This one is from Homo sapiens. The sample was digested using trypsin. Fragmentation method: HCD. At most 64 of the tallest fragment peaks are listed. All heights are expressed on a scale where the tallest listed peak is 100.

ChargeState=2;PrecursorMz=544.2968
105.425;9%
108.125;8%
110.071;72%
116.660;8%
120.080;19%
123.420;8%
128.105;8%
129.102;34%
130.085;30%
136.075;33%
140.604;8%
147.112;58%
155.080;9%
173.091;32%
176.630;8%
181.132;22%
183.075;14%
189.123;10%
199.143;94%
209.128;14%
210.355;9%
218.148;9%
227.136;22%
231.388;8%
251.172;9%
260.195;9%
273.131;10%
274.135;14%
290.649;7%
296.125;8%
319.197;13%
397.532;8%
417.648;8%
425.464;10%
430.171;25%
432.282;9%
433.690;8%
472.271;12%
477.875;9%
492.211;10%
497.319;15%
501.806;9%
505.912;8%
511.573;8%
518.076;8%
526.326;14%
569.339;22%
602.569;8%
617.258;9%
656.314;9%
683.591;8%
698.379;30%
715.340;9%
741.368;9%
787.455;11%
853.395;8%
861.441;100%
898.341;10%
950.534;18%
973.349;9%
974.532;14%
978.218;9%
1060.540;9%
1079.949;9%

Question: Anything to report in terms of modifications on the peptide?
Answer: Yes (acetylation on the N-terminus).

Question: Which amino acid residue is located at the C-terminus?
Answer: Lysine (K).

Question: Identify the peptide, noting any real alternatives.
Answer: (+42.01)-ALYEHLTAK
How sure: 0.99

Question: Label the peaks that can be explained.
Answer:
y1 147.112
y2 218.148
y3 319.197
y4 432.282
y5 569.339
y6 698.379
y7 861.441
y8 974.532
b2 227.136
b5 656.314
y1-H2O 129.102
y1-NH3 130.085
b2-H2O 209.128
a2 199.143
internal TA-H2O 155.080
internal TA 173.091
internal YEH 430.171
Imm-H 110.071
Imm-Y 136.075

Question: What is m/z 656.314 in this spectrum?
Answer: m/z 656.314, ion b5, the first 5 residues (ALYEH), charge 1+.